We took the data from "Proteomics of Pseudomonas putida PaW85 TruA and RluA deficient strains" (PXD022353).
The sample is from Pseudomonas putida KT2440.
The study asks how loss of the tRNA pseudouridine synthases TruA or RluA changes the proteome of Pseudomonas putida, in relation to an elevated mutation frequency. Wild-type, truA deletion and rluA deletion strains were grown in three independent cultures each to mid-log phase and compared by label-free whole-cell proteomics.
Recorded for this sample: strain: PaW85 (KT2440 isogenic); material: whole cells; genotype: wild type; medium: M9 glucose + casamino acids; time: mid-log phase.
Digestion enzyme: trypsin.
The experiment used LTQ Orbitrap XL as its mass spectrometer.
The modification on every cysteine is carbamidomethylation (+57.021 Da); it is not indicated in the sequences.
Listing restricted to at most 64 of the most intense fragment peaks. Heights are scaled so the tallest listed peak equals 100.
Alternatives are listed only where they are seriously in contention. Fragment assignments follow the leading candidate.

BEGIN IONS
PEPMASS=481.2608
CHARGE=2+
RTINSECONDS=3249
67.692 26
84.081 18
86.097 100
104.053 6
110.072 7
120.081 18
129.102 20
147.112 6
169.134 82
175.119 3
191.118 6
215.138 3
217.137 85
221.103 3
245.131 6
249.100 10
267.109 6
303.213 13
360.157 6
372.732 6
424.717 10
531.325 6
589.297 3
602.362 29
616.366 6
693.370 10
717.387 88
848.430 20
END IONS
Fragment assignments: 84.08 (immonium K-NH3), 86.10 (immonium L/I), 104.05 (immonium M), 129.10 (y1-H2O), 147.11 (y1), 217.14 (a2), 245.13 (b2), 303.21 (y2), 360.16 (b3), 424.72 (y7++), 531.33 (y4), 602.36 (y5), 717.39 (y6), 848.43 (y7)
Sequence: LMDAIDRK
Match confidence: firm
PTMs: none; Elemental formula: C40H72N12O13S; Theoretical neutral mass: 960.5063 Da; Precursor mass error: +0.8 ppm; Intensity explained: 69%; Cleavages seen: 6 of 7; Organism: Pseudomonas putida; Residues the ladder does not order: I5-D6